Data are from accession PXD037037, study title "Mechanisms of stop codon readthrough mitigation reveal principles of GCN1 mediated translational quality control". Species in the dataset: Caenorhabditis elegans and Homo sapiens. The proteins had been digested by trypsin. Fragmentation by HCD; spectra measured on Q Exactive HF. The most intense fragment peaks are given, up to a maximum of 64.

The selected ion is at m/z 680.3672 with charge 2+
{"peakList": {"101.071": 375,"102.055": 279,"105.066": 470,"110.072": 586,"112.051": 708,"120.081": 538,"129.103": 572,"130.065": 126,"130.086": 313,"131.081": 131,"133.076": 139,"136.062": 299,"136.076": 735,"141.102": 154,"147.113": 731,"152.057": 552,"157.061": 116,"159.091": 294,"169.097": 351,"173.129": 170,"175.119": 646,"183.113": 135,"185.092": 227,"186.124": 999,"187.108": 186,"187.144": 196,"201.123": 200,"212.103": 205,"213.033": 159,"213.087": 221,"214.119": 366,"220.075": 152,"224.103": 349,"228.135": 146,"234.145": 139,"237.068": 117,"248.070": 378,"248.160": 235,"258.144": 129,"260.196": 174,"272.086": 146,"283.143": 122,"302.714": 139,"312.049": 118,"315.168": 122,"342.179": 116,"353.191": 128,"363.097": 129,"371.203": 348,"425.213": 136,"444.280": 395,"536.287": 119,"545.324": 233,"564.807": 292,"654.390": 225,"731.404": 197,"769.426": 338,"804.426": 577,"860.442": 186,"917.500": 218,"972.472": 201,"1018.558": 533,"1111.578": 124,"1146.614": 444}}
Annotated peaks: 175.119 is y1, 804.426 is y6, 917.500 is y7, 1018.558 is y8, 1146.614 is y9, 214.119 is b2, 342.179 is b3, 564.807 is y9-H2O 2+, 425.213 is b4-H2O, 186.124 is a2, 315.168 is ISN internal, 101.071 is imm Q, 102.055 is imm E
Ranking:
1. NVQTISNEIK[Carboxymethyl]R (confidence 70%)